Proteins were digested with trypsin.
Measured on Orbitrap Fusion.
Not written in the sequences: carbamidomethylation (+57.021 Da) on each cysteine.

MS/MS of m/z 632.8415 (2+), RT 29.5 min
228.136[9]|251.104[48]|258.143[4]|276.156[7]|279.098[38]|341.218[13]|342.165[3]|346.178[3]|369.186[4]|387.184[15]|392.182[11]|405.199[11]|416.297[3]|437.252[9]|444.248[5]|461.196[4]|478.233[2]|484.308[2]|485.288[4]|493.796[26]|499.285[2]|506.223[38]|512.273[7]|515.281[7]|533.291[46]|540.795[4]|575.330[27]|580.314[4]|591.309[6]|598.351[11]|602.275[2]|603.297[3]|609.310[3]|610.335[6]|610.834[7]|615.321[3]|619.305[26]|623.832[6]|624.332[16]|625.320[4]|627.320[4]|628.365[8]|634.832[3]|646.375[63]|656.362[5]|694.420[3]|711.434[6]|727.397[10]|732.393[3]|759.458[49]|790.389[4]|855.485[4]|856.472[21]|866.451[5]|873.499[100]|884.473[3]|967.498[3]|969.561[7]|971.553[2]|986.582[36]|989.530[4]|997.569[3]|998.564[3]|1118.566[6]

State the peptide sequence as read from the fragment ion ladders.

Since the precursor at m/z 632.8415 has charge 2+, its neutral mass is 1263.668 Da.

The y ladder begins at 19.018 (water plus a proton) and is read from the C-terminus:
y2 276.156: +257.138 = a gap that may be E + K, or R + T (this step gives no order)
y3 405.199: +129.043 = E
y4 533.291: +128.092 = K
y5 646.375: +113.084 = L/I
y6 759.458: +113.083 = L/I
y7 873.499: +114.041 = N
y8 986.582: +113.083 = L/I
Spacing between the final y ion and MH+: 278.09 = a gap that may be D + Y, or F + M, or M + M(+15.99) (this step gives no order)

b series, reading in from the N-terminus, initial value a proton (1.007):
b2 279.098: +278.091 = a gap that may be D + Y, or F + M, or M + M(+15.99) (this step gives no order)
b3 392.182: +113.084 = L/I
b4 506.223: +114.041 = N
b5 619.305: +113.082 = L/I
b6 732.393: +113.088 = L/I
b8 989.530: +257.137 = a gap that may be E + K, or R + T (this step gives no order)
b9 1118.566: +129.036 = E
End of the b ladder to MH+ - H2O: 128.10 = K

Result: <278.091>LNLLKEEK, incomplete where a mass is shown. L = Leu or Ile.

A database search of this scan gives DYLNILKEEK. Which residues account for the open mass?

278.091 = DY (calculated 278.090)
Total: 1263.671 Da calculated, 1263.668 Da from the precursor.

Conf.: very strong
Peaks accounted for: 873.499 (y7) | 646.375 (y5) | 759.458 (y6) | 251.104 (a2) | 533.291 (y4) | 506.223 (b4) | 279.098 (b2) | 986.582 (y8) | 575.330 (y9++) | 493.796 (y8++) | 619.305 (b5) | 856.472 (y7-NH3) | 624.332 (p-NH3++) | 387.184 (y3-H2O) | 341.218 (int LNI) | 405.199 (y3) | 392.182 (b3) | 437.252 (y7++) | 628.365 (y5-H2O) | 969.561 (y8-NH3) | 515.281 (y4-H2O) | 276.156 (y2) | 623.832 (p-H2O++) | 591.309 (a5) | 1118.566 (b9) | 989.530 (b8) | 855.485 (y7-H2O) | 258.143 (y2-H2O) | 485.288 (y8-NH3++) | 732.393 (b6) | 602.275 (b5-NH3) | 484.308 (int ILKE)